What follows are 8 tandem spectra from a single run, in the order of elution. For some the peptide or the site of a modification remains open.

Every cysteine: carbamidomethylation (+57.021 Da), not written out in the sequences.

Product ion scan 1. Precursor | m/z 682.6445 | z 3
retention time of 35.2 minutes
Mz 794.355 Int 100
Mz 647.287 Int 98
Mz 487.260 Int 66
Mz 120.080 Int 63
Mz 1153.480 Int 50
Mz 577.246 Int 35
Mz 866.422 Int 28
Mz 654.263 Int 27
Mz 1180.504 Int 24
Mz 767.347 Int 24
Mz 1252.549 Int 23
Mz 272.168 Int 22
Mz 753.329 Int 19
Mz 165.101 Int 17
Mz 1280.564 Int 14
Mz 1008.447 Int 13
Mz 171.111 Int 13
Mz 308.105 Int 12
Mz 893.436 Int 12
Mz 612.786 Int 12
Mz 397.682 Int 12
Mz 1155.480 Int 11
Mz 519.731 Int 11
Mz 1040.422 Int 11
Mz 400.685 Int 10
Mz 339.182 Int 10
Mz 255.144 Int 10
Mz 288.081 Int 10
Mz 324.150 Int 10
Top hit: unassigned

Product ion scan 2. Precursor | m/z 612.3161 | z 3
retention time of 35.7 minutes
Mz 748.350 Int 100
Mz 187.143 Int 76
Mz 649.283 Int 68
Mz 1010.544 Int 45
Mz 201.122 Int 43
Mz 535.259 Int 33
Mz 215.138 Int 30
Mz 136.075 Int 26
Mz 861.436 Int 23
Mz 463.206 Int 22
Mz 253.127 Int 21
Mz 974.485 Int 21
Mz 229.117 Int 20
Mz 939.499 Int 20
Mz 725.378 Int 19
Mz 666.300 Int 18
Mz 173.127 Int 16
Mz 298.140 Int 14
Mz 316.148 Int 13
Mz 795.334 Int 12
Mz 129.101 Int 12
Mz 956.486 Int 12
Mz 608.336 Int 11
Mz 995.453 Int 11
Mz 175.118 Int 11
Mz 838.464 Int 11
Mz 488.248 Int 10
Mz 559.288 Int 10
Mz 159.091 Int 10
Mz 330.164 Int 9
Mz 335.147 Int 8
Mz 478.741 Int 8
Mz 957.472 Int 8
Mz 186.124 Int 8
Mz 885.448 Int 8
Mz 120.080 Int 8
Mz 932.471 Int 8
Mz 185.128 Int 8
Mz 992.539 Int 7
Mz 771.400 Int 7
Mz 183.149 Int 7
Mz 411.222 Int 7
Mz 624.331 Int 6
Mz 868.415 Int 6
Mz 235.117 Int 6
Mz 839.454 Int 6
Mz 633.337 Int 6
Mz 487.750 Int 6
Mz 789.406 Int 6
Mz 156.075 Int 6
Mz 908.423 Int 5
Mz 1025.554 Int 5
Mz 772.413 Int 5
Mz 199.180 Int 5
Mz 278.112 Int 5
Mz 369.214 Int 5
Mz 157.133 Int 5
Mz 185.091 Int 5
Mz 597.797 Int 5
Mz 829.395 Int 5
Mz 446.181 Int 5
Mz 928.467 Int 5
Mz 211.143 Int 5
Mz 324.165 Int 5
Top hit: no confident match

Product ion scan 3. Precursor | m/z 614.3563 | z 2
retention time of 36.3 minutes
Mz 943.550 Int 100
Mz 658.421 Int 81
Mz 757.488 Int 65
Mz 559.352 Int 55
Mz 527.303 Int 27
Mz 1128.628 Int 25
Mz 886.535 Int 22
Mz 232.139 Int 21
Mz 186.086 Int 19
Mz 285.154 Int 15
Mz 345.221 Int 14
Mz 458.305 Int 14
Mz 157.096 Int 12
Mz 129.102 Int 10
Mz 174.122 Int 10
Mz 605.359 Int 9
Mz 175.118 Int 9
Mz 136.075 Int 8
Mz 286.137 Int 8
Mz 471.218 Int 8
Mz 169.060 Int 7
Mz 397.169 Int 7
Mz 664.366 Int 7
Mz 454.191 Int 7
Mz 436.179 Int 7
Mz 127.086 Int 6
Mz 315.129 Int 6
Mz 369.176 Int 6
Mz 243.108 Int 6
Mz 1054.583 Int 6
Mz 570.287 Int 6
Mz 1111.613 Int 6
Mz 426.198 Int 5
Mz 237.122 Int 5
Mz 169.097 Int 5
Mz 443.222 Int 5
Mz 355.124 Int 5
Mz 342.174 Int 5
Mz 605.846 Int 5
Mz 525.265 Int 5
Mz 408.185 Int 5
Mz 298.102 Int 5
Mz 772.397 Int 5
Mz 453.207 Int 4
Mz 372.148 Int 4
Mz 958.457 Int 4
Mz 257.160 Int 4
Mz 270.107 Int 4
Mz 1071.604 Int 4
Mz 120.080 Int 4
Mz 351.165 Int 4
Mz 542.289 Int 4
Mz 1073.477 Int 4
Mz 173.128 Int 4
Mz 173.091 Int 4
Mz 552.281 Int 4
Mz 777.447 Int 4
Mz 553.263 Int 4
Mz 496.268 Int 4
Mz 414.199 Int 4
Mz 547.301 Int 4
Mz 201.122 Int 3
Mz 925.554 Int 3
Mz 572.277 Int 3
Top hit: VGQGEVVTLLGR - confident, 99%
Bond coverage: 11 of 11
Stretches of unproven order: none
Annotated peaks:
Mz 943.550 Int 100 y9
Mz 658.421 Int 81 y6
Mz 757.488 Int 65 y7
Mz 559.352 Int 55 y5
Mz 527.303 Int 27 y10-H2O^2
Mz 1128.628 Int 25 y11
Mz 886.535 Int 22 y8
Mz 232.139 Int 21 y2
Mz 186.086 Int 19 internal GQ
Mz 285.154 Int 15 b3
Mz 345.221 Int 14 y3
Mz 458.305 Int 14 y4
Mz 157.096 Int 12 b2
Mz 129.102 Int 10 a2
Mz 174.122 Int 10 n/a
Mz 605.359 Int 9 n/a
Mz 175.118 Int 9 y1
Mz 136.075 Int 8 n/a
Mz 286.137 Int 8 internal GEV
Mz 471.218 Int 8 b5
Mz 169.060 Int 7 n/a
Mz 397.169 Int 7 n/a
Mz 664.366 Int 7 n/a
Mz 454.191 Int 7 b5-NH3
Mz 436.179 Int 7 n/a
Mz 127.086 Int 6 n/a
Mz 315.129 Int 6 internal QGE
Mz 369.176 Int 6 n/a
Mz 243.108 Int 6 internal GQG
Mz 1054.583 Int 6 y10-NH3
Mz 570.287 Int 6 b6
Mz 1111.613 Int 6 n/a
Mz 426.198 Int 5 n/a
Mz 237.122 Int 5 n/a
Mz 169.097 Int 5 n/a
Mz 443.222 Int 5 a5
Mz 355.124 Int 5 n/a
Mz 342.174 Int 5 b4
Mz 605.846 Int 5 n/a
Mz 525.265 Int 5 n/a
Mz 408.185 Int 5 n/a
Mz 298.102 Int 5 n/a
Mz 772.397 Int 5 n/a
Mz 453.207 Int 4 b5-H2O
Mz 372.148 Int 4 internal GQGE
Mz 958.457 Int 4 n/a
Mz 257.160 Int 4 a3
Mz 270.107 Int 4 n/a
Mz 1071.604 Int 4 y10
Mz 120.080 Int 4 n/a
Mz 351.165 Int 4 n/a
Mz 542.289 Int 4 a6
Mz 1073.477 Int 4 n/a
Mz 173.128 Int 4 internal VT-CO
Mz 173.091 Int 4 n/a
Mz 552.281 Int 4 n/a
Mz 777.447 Int 4 n/a
Mz 553.263 Int 4 b6-NH3
Mz 496.268 Int 4 n/a
Mz 414.199 Int 4 n/a
Mz 547.301 Int 4 n/a
Mz 201.122 Int 3 internal VT
Mz 925.554 Int 3 n/a
Mz 572.277 Int 3 n/a

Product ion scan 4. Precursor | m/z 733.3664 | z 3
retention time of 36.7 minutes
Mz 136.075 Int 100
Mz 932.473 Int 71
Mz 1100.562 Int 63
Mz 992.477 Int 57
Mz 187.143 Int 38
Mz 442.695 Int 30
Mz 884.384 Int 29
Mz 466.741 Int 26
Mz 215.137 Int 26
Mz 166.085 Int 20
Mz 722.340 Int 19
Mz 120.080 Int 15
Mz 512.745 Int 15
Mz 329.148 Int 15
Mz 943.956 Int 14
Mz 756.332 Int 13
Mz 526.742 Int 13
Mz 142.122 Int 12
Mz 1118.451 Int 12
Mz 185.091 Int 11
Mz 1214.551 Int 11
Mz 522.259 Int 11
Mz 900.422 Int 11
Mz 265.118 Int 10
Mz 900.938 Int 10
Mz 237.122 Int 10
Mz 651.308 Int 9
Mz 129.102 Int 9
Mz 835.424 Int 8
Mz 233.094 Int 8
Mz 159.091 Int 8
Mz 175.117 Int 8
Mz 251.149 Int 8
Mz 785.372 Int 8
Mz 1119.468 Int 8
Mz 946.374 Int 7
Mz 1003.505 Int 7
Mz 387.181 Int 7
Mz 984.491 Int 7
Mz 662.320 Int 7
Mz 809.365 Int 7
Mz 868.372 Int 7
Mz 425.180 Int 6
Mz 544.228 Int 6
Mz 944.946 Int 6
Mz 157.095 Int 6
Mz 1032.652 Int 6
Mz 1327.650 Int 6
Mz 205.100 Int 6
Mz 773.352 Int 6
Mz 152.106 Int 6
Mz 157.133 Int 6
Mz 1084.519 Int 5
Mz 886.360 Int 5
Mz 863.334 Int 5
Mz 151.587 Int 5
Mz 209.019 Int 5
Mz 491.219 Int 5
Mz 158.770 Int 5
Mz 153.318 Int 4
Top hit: no reliable match

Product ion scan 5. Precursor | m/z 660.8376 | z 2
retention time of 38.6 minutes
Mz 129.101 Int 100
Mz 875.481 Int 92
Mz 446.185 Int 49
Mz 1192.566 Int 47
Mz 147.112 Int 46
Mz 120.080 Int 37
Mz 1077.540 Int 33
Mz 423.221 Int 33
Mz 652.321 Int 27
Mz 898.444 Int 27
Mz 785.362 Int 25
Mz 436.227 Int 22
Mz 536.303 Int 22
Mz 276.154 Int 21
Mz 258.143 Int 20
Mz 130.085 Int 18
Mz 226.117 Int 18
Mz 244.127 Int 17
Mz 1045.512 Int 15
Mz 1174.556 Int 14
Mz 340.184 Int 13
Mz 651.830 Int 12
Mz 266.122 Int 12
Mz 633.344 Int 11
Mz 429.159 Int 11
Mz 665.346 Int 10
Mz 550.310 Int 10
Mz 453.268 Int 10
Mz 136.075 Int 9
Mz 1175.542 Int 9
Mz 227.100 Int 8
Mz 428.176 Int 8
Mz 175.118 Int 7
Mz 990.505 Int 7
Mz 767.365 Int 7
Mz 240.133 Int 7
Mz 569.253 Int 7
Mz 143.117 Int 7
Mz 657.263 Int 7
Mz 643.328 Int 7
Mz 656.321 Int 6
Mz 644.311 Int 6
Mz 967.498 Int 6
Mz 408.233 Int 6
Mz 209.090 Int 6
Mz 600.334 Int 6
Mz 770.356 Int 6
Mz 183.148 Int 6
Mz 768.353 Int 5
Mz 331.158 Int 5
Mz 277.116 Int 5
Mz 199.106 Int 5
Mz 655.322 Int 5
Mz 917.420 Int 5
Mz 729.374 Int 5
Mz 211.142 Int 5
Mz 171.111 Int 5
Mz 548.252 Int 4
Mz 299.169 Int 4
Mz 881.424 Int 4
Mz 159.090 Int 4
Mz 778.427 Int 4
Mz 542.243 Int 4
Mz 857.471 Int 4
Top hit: KN(+0.98)SDPLEIFEK - confident, 99%
Bond coverage: 10 of 10
Stretches of unproven order: none
Annotated peaks:
Mz 129.101 Int 100 y1-H2O
Mz 875.481 Int 92 y7
Mz 446.185 Int 49 b4
Mz 1192.566 Int 47 y10
Mz 147.112 Int 46 y1
Mz 120.080 Int 37 F immonium
Mz 1077.540 Int 33 y9
Mz 423.221 Int 33 y3
Mz 652.321 Int 27 prec-NH3^2
Mz 898.444 Int 27 b8
Mz 785.362 Int 25 b7
Mz 436.227 Int 22 n/a
Mz 536.303 Int 22 y4
Mz 276.154 Int 21 y2
Mz 258.143 Int 20 y2-H2O
Mz 130.085 Int 18 y1-NH3
Mz 226.117 Int 18 b2-H2O
Mz 244.127 Int 17 b2
Mz 1045.512 Int 15 b9
Mz 1174.556 Int 14 b10
Mz 340.184 Int 13 internal PLE
Mz 651.830 Int 12 prec-H2O^2
Mz 266.122 Int 12 n/a
Mz 633.344 Int 11 n/a
Mz 429.159 Int 11 b4-NH3
Mz 665.346 Int 10 y5
Mz 550.310 Int 10 n/a
Mz 453.268 Int 10 internal PLEI
Mz 136.075 Int 9 n/a
Mz 1175.542 Int 9 y10-NH3
Mz 227.100 Int 8 b2-NH3
Mz 428.176 Int 8 b4-H2O
Mz 175.118 Int 7 n/a
Mz 990.505 Int 7 y8
Mz 767.365 Int 7 n/a
Mz 240.133 Int 7 n/a
Mz 569.253 Int 7 n/a
Mz 143.117 Int 7 n/a
Mz 657.263 Int 7 n/a
Mz 643.328 Int 7 n/a
Mz 656.321 Int 6 b6
Mz 644.311 Int 6 n/a
Mz 967.498 Int 6 n/a
Mz 408.233 Int 6 n/a
Mz 209.090 Int 6 n/a
Mz 600.334 Int 6 internal PLEIF
Mz 770.356 Int 6 n/a
Mz 183.148 Int 6 internal PL-CO
Mz 768.353 Int 5 n/a
Mz 331.158 Int 5 b3
Mz 277.116 Int 5 internal FE
Mz 199.106 Int 5 n/a
Mz 655.322 Int 5 n/a
Mz 917.420 Int 5 n/a
Mz 729.374 Int 5 internal PLEIFE
Mz 211.142 Int 5 internal PL
Mz 171.111 Int 5 n/a
Mz 548.252 Int 4 n/a
Mz 299.169 Int 4 n/a
Mz 881.424 Int 4 b8-NH3
Mz 159.090 Int 4 n/a
Mz 778.427 Int 4 y6
Mz 542.243 Int 4 n/a
Mz 857.471 Int 4 y7-H2O

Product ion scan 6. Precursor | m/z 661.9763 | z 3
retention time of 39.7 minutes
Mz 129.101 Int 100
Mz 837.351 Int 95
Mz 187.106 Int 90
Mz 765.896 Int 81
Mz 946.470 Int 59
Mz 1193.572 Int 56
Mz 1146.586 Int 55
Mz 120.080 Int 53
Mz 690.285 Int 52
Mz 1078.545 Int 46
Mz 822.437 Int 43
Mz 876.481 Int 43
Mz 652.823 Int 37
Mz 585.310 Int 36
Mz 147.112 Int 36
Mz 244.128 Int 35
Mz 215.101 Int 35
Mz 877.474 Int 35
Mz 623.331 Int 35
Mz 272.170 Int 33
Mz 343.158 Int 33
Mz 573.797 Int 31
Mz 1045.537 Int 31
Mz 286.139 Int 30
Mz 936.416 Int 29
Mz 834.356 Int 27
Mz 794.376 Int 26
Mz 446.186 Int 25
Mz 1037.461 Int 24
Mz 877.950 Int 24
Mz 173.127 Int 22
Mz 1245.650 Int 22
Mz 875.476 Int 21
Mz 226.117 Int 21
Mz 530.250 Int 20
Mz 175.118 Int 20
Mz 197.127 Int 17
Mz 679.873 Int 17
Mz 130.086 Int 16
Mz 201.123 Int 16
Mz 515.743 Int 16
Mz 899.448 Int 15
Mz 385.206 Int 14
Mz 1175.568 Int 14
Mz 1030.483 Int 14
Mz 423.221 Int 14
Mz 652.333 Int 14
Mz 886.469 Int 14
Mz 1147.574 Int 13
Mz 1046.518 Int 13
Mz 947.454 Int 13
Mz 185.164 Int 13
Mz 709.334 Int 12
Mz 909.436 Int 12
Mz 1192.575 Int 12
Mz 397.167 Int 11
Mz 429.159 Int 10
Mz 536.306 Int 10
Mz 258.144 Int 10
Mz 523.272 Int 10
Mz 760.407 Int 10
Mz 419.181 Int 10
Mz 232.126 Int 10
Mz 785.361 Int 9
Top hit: no confident match

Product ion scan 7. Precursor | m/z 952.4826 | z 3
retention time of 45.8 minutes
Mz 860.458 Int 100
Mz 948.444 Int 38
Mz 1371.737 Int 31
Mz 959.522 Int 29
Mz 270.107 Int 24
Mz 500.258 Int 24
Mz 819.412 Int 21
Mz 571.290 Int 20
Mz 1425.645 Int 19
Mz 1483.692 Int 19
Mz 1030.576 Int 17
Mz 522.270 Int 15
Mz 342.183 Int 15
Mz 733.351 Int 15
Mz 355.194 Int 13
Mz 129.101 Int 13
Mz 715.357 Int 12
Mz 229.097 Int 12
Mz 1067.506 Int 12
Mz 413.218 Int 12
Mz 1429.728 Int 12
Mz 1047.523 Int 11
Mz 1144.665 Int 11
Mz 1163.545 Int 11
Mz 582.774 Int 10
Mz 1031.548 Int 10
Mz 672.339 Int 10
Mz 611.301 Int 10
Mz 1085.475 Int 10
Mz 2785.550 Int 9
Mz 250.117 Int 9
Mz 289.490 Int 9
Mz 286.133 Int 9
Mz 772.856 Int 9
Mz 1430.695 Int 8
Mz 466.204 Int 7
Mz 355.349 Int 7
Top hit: KEPEEAGQDTPSTLPMLAVPQIPSYR isolated at M+1 - probable, 90%
Bond coverage: 7 of 25
Species: Homo sapiens
Stretches of unproven order: K1-P3, E4-T10, P11-L14, P15-L17, P20-I22, P23-R26
Annotated peaks:
Mz 860.458 Int 100 y7
Mz 948.444 Int 38 b18^2
Mz 1371.737 Int 31 y12
Mz 959.522 Int 29 y8
Mz 270.107 Int 24 n/a
Mz 500.258 Int 24 n/a
Mz 819.412 Int 21 n/a
Mz 571.290 Int 20 n/a
Mz 1425.645 Int 19 n/a
Mz 1483.692 Int 19 b14
Mz 1030.576 Int 17 y9
Mz 522.270 Int 15 y4
Mz 342.183 Int 15 internal LPM
Mz 733.351 Int 15 b14-H2O^2
Mz 355.194 Int 13 b3
Mz 129.101 Int 13 n/a
Mz 715.357 Int 12 n/a
Mz 229.097 Int 12 n/a
Mz 1067.506 Int 12 n/a
Mz 413.218 Int 12 internal PMLA
Mz 1429.728 Int 12 n/a
Mz 1047.523 Int 11 n/a
Mz 1144.665 Int 11 n/a
Mz 1163.545 Int 11 n/a
Mz 582.774 Int 10 n/a
Mz 1031.548 Int 10 n/a
Mz 672.339 Int 10 n/a
Mz 611.301 Int 10 n/a
Mz 1085.475 Int 10 b10
Mz 2785.550 Int 9 n/a
Mz 250.117 Int 9 n/a
Mz 289.490 Int 9 n/a
Mz 286.133 Int 9 n/a
Mz 772.856 Int 9 n/a
Mz 1430.695 Int 8 n/a
Mz 466.204 Int 7 n/a
Mz 355.349 Int 7 n/a

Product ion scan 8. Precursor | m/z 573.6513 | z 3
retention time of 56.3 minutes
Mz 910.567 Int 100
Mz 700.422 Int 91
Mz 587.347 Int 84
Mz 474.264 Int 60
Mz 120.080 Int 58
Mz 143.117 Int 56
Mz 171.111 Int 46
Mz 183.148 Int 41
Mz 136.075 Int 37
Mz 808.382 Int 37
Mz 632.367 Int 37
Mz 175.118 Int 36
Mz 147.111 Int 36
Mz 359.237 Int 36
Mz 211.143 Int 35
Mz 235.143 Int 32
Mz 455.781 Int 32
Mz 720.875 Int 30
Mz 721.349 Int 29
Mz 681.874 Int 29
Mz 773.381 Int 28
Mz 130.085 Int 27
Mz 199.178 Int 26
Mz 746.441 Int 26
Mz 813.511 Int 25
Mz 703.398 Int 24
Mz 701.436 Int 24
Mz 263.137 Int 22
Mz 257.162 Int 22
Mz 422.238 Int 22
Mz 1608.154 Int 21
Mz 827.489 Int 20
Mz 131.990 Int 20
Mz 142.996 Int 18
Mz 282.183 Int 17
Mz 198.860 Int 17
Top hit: YVAETLMPLILDLAR isolated at M+1 - probable, 90%
Bond coverage: 8 of 14
Stretches of unproven order: Y1-V2, A3-M7, L13-A14
Annotated peaks:
Mz 910.567 Int 100 y8
Mz 700.422 Int 91 y6
Mz 587.347 Int 84 y5
Mz 474.264 Int 60 y4
Mz 120.080 Int 58 n/a
Mz 143.117 Int 56 internal VA-CO
Mz 171.111 Int 46 internal VA
Mz 183.148 Int 41 internal PL-CO
Mz 136.075 Int 37 Y immonium
Mz 808.382 Int 37 b7
Mz 632.367 Int 37 n/a
Mz 175.118 Int 36 y1
Mz 147.111 Int 36 n/a
Mz 359.237 Int 36 y3
Mz 211.143 Int 35 internal PL
Mz 235.143 Int 32 a2
Mz 455.781 Int 32 y8^2
Mz 720.875 Int 30 n/a
Mz 721.349 Int 29 n/a
Mz 681.874 Int 29 n/a
Mz 773.381 Int 28 n/a
Mz 130.085 Int 27 n/a
Mz 199.178 Int 26 n/a
Mz 746.441 Int 26 n/a
Mz 813.511 Int 25 y7
Mz 703.398 Int 24 n/a
Mz 701.436 Int 24 n/a
Mz 263.137 Int 22 b2
Mz 257.162 Int 22 n/a
Mz 422.238 Int 22 n/a
Mz 1608.154 Int 21 n/a
Mz 827.489 Int 20 n/a
Mz 131.990 Int 20 n/a
Mz 142.996 Int 18 n/a
Mz 282.183 Int 17 n/a
Mz 198.860 Int 17 n/a

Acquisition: Proteins were digested with trypsin. Spectra were acquired by HCD fragmentation; the instrument was Orbitrap Exploris 480.